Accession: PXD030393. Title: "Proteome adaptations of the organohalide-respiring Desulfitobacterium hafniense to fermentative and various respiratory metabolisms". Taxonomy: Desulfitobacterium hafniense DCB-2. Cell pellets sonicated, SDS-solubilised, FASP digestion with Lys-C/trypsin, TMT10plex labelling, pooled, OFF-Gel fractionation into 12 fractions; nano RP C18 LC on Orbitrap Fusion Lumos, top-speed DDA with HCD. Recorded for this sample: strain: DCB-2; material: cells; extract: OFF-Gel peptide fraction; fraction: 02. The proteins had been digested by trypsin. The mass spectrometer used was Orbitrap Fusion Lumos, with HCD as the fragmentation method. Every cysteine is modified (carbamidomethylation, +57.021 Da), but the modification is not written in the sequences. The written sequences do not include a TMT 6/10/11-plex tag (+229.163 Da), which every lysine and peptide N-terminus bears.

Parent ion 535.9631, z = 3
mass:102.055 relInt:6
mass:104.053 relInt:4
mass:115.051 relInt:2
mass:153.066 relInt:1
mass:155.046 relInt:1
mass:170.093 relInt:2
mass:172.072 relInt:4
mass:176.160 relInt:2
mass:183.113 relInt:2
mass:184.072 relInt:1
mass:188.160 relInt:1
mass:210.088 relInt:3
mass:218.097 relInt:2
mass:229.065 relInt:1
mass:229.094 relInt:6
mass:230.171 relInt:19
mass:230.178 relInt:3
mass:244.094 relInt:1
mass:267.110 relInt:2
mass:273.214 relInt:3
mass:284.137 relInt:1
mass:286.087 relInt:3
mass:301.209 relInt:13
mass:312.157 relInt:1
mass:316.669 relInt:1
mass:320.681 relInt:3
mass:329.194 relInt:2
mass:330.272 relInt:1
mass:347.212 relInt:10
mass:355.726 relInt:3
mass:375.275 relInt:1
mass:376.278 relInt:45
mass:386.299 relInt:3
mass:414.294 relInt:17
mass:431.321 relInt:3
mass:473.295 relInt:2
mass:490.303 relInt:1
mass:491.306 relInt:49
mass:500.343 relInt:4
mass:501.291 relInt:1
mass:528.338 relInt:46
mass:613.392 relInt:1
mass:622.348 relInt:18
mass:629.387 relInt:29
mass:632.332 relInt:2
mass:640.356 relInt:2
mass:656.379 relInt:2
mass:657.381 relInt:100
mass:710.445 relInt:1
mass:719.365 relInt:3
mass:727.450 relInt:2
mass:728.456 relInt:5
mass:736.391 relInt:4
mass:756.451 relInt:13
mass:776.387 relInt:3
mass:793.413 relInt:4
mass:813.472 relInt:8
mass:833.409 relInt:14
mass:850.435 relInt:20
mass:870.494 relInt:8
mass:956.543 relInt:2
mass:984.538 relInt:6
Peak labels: imm E = 102.055; imm M = 104.053; internal GG = 115.051; internal GN = 172.072; internal GGN = 229.094; intact tag = 230.171; internal NE = 244.094; a1 = 273.214; b1 = 301.209; y1 = 376.278; a2 = 386.299; b2 = 414.294; y2-H2O = 473.295; y2 = 491.306; a3 = 500.343; b3 = 528.338; y3 = 622.348; a4 = 629.387; b4-NH3 = 640.356; b4 = 657.381; y4-NH3 = 719.365; a5 = 728.456; y4 = 736.391; b5 = 756.451; y5-NH3 = 776.387; y5 = 793.413; b6 = 813.472; y6-NH3 = 833.409; y6 = 850.435; b7 = 870.494; a8 = 956.543; b8 = 984.538
Best candidate: ALNEVGGNMDK, probability 99%
Modified residues: only the fixed ones
Molecular formula: C62[13C]8H118N16[15N]2O22S
Calculated monoisotopic mass: 1604.8598 Da
Bonds covered: 10 of 10
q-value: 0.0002
Source protein: Elongation factor Ts (tsf, B8FRG4)
Protein positions: 26-36
Species: Desulfitobacterium hafniense
Neutral mass: 1604.867 Da